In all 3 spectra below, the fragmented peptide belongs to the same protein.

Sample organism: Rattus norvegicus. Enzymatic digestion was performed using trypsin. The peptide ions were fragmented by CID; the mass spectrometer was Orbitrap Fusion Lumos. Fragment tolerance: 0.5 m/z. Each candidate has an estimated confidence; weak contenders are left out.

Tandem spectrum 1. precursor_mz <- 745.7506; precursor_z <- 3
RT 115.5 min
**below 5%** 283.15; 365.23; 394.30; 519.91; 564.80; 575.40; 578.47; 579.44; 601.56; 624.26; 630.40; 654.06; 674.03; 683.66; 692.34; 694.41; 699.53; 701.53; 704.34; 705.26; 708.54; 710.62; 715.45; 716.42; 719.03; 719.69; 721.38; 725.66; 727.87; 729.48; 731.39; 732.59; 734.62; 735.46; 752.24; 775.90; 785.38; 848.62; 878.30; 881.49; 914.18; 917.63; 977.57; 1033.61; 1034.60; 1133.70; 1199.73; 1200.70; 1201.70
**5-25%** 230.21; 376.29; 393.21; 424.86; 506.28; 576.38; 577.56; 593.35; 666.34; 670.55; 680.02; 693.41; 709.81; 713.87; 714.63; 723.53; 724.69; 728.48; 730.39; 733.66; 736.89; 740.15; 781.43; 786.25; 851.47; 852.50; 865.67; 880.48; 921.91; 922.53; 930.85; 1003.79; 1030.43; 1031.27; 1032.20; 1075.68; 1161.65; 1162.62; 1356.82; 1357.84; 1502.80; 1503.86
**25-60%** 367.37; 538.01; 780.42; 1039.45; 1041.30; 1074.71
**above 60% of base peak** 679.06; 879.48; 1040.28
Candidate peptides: {"[TMT6plex]-YLC[Carbamidomethyl]NVPGQPEDK[TMT6plex]K[TMT6plex]": 0.99}
What each peak is: 365.23 -> a1, 367.37 -> y2^2, 376.29 -> y1, 393.21 -> b1, 394.30 -> b1 13C, 424.86 -> y3^2, 506.28 -> b2, 538.01 -> y5^2, 666.34 -> b3, 679.06 -> y8^2, 728.48 -> y9^2, 733.66 -> y2, 734.62 -> y2 13C, 740.15 -> precursor-H2O^3, 780.42 -> b4, 781.43 -> b4 13C, 848.62 -> y3, 851.47 -> a5, 865.67 -> y11^2, 879.48 -> b5, 880.48 -> b5 13C, 930.85 -> b12^2, 977.57 -> y4, 1033.61 -> b7, 1034.60 -> b7 13C, 1074.71 -> y5, 1075.68 -> y5 13C, 1161.65 -> b8, 1162.62 -> b8 13C, 1356.82 -> y8, 1357.84 -> y8 13C, 1502.80 -> b11, 1503.86 -> b11 13C

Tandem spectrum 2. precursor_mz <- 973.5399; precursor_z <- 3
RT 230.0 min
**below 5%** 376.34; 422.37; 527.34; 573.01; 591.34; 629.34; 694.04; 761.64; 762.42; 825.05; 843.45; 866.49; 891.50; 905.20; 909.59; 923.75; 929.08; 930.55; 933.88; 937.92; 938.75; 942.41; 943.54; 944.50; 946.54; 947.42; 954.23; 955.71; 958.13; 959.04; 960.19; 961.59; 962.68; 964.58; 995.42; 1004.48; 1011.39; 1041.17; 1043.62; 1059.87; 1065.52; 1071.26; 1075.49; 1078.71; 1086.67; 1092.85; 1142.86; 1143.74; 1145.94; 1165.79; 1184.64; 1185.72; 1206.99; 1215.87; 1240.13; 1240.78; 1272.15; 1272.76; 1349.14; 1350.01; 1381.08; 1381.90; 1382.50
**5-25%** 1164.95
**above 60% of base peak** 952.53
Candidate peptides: {"[TMT6plex]-M[Oxidation]LTPLELVQFDIETAEPVRDK[TMT6plex]": 0.90}
What each peak is: 376.34 -> y1, 694.04 -> y10^2, 1164.95 -> y18^2

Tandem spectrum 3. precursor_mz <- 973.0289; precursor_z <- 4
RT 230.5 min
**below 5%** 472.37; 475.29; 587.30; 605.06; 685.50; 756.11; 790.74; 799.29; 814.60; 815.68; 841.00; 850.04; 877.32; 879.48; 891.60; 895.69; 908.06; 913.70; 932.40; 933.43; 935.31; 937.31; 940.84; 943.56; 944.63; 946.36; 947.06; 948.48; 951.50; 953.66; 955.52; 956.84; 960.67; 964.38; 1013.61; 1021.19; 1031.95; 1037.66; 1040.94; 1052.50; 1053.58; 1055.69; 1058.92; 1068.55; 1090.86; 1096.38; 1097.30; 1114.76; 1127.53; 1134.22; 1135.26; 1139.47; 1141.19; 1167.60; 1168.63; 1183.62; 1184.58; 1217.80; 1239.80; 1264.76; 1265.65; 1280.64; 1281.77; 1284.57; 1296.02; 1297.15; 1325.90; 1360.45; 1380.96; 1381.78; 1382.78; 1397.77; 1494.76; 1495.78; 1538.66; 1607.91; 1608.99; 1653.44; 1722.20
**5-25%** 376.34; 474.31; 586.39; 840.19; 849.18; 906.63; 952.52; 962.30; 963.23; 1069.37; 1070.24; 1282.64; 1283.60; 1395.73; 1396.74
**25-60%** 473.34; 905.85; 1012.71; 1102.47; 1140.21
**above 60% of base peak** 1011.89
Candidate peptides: {"[TMT6plex]-GM[Oxidation]PLLHSVQSSGASVLIVDPDLQENLEEVLPK[TMT6plex]": 0.99}
What each peak is: 376.34 -> y1, 473.34 -> y2, 474.31 -> y2 13C, 586.39 -> y3, 587.30 -> y3 13C, 685.50 -> y4, 756.11 -> b13^2, 840.19 -> b15-H2O^2, 849.18 -> b15^2, 905.85 -> b16^2, 943.56 -> y6, 944.63 -> y6 13C, 962.30 -> b17^2, 1011.89 -> b18^2, 1069.37 -> b19^2, 1282.64 -> y9-NH3, 1283.60 -> y9-NH3 13C, 1360.45 -> b24^2

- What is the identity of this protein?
  Long-chain fatty acid transport protein 5 (Slc27a5, Q9ES38).

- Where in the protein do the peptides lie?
  GMPLLHSVQSSGASVLIVDPDLQENLEEVLPK (210-241), YLCNVPGQPEDKK (388-400), MLTPLELVQFDIETAEPVRDK (460-480).

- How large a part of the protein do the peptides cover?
  In residues: 66 of 690, or 10%.